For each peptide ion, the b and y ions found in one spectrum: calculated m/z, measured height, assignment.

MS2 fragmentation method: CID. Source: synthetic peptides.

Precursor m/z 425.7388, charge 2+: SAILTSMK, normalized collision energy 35
147.113 20 "y1"
159.076 220 "b2"
272.160 290 "b3"
278.153 30 "y2"
346.704 220 "y6^2"
365.185 120 "y3"
382.223 20 "y7^2"
385.245 160 "b4"
466.233 250 "y4"
486.292 70 "b5"
579.317 739 "y5"
692.401 999 "y6"
704.365 30 "b7"
763.438 10 "y7"

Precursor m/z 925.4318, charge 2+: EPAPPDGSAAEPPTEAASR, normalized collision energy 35
404.225 20 "y4"
533.268 10 "y5"
607.272 10 "b6"
731.368 20 "y7"
776.866 999 "y16^2"
812.384 70 "y17^2"
828.421 979 "y8"
860.910 20 "y18^2"
893.400 10 "b10"
957.464 120 "y9"
1022.443 100 "b11"
1028.501 100 "y10"
1099.538 60 "y11"
1186.570 30 "y12"
1243.591 110 "y13"
1455.671 30 "y15"
1552.724 10 "y16"

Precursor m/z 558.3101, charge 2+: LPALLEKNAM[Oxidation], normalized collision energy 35
166.053 40 "y1"
211.144 80 "b2"
237.090 40 "y2"
282.181 290 "b3"
351.133 30 "y3"
361.181 20 "y6^2"
395.265 280 "b4"
453.242 20 "y8^2"
475.787 20 "b9^2"
479.228 160 "y4"
501.768 999 "y9^2"
508.349 180 "b5"
608.271 450 "y5"
637.392 70 "b6"
721.355 599 "y6"
765.487 30 "b7"
834.439 220 "y7"
879.530 30 "b8"
905.476 250 "y8"
950.567 140 "b9"
1002.529 30 "y9"

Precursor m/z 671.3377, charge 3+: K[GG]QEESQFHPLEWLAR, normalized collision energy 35
359.240 20 "y3"
371.204 120 "b2"
442.753 220 "y7^2"
496.228 30 "b7^2"
500.246 120 "b3"
511.283 120 "y8^2"
545.319 150 "y4"
564.757 340 "b8^2"
584.817 60 "y9^2"
613.283 40 "b9^2"
629.289 90 "b4"
648.846 40 "y10^2"
674.362 30 "y5"
692.362 150 "y11^2"
716.321 80 "b5"
734.347 50 "b11^2"
756.883 240 "y12^2"
787.446 110 "y6"
821.405 539 "y13^2"
827.386 20 "b12^2"
844.380 60 "b6"
884.499 999 "y7"
885.434 639 "y14^2"
919.447 50 "b14^2"
991.448 150 "b7"
1021.558 70 "y8"
1128.507 100 "b8"
1168.626 20 "y9"

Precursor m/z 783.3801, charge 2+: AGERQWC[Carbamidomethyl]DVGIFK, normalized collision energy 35
294.181 210 "y2"
407.265 40 "y3"
414.210 30 "b4"
464.287 150 "y4"
502.206 30 "b8^2"
542.268 30 "b5"
551.740 20 "b9^2"
563.355 699 "y5"
580.251 110 "b10^2"
636.793 40 "b11^2"
654.830 160 "y10^2"
678.382 60 "y6"
710.327 30 "b12^2"
719.351 20 "y11^2"
728.347 50 "b6"
838.413 40 "y7"
888.378 40 "b7"
1003.405 999 "b8"
1024.492 40 "y8"
1102.474 200 "b9"
1152.551 20 "y9"
1159.495 180 "b10"
1272.579 480 "b11"
1419.647 150 "b12"
1437.694 30 "y11"

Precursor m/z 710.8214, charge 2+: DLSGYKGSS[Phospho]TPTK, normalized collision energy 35
316.150 20 "b3"
345.213 80 "y3"
373.172 10 "b4"
446.261 100 "y4"
536.235 60 "b5"
538.718 20 "b10^2"
553.250 30 "y10^2"
596.766 100 "y11^2"
613.259 40 "y5"
637.769 20 "b12^2"
653.308 999 "y12^2"
664.330 30 "b6"
721.352 10 "b7"
757.313 50 "y7"
808.384 20 "b8"
885.408 30 "y8"
975.382 20 "b9"
1076.430 10 "b10"
1105.493 10 "y10"
1192.525 10 "y11"

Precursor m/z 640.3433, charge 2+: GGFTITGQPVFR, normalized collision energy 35
262.119 50 "b3"
322.187 70 "y2"
363.166 90 "b4"
459.264 70 "y8^2"
476.250 220 "b5"
509.788 110 "y9^2"
518.309 659 "y4"
577.298 200 "b6"
583.322 20 "y10^2"
646.367 100 "y5"
703.389 609 "y6"
762.378 310 "b8"
804.436 999 "y7"
917.520 150 "y8"
958.499 60 "b10"
1018.568 350 "y9"
1105.568 60 "b11"

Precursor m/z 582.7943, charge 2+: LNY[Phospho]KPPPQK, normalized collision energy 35
228.134 80 "b2"
275.171 10 "y2"
372.224 290 "y3"
469.277 460 "y4"
471.164 260 "b3"
509.742 80 "b8^2"
526.252 509 "y8^2"
566.330 999 "y5"
599.259 220 "b4"
694.425 110 "y6"
696.312 40 "b5"
793.364 50 "b6"
890.417 10 "b7"
937.454 290 "y7"
1018.476 90 "b8"
1051.497 30 "y8"